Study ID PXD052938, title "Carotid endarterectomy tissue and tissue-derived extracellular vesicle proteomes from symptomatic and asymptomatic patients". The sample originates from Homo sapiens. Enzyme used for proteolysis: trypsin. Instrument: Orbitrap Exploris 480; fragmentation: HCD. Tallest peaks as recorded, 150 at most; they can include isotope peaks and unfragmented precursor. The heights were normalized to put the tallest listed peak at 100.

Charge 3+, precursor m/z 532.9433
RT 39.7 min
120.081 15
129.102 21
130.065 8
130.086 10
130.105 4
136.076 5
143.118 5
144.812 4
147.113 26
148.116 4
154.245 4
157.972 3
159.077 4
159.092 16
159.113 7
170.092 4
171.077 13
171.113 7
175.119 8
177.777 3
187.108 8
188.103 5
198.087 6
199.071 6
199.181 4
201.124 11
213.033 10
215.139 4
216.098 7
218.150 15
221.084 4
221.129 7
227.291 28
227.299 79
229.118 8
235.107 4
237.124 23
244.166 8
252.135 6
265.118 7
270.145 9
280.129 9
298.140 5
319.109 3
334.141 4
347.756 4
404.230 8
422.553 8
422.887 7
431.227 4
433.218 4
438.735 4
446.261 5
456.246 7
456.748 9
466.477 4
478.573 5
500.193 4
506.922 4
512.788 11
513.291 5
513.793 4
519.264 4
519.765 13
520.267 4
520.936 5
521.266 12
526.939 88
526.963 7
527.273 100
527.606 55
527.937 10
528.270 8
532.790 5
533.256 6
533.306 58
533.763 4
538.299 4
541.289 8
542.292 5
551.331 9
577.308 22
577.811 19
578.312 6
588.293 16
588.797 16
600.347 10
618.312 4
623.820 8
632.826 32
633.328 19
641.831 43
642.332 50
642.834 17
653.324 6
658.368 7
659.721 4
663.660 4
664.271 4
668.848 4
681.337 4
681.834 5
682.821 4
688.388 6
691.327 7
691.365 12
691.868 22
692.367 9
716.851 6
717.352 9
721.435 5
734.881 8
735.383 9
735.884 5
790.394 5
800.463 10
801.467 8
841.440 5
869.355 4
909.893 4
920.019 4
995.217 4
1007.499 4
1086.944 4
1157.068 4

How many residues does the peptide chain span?
Peptide length = 13 residues.

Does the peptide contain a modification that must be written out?
No, none to report.

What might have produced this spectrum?
QSVEEIVRDHWAK (confidence 99%)

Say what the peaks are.
* 129.102 = y1-H2O
* 130.086 = y1-NH3
* 130.105 = y1-H2O 13C
* 147.113 = y1
* 148.116 = y1 13C
* 159.092 = imm W
* 159.113 = int SV-CO
* 187.108 = int SV
* 188.103 = a2
* 198.087 = b2-H2O
* 199.071 = b2-NH3
* 201.124 = y2-NH3
* 216.098 = b2
* 218.150 = y2
* 229.118 = int VE
* 298.140 = b3-NH3
* 404.230 = y3
* 456.246 = y7^2+
* 512.788 = y8^2+
* 513.291 = y8^2+ 13C
* 513.793 = y8^2+ 13C2
* 519.765 = b9-H2O^2+
* 520.267 = b9-H2O^2+ 13C
* 526.939 = p-H2O^3+
* 527.273 = p-H2O^3+ 13C
* 527.606 = p-H2O^3+ 13C2
* 527.937 = p-H2O^3+ 13C3
* 541.289 = y4
* 542.292 = y4 13C
* 577.308 = y9^2+
* 577.811 = y9^2+ 13C
* 578.312 = y9^2+ 13C2
* 588.293 = b10-H2O^2+
* 588.797 = b10-H2O^2+ 13C
* 632.826 = y10-H2O^2+
* 633.328 = y10-H2O^2+ 13C
* 641.831 = y10^2+
* 642.332 = y10^2+ 13C
* 642.834 = y10^2+ 13C2
* 681.337 = b11-H2O^2+
* 681.834 = b11-H2O^2+ 13C
* 691.365 = y11^2+
* 716.851 = b12-H2O^2+
* 717.352 = b12-H2O^2+ 13C
* 734.881 = y12^2+
* 735.383 = y12^2+ 13C
* 735.884 = y12^2+ 13C2

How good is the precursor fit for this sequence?
The theoretical m/z is 532.9425, which gives an error of +1.5 ppm.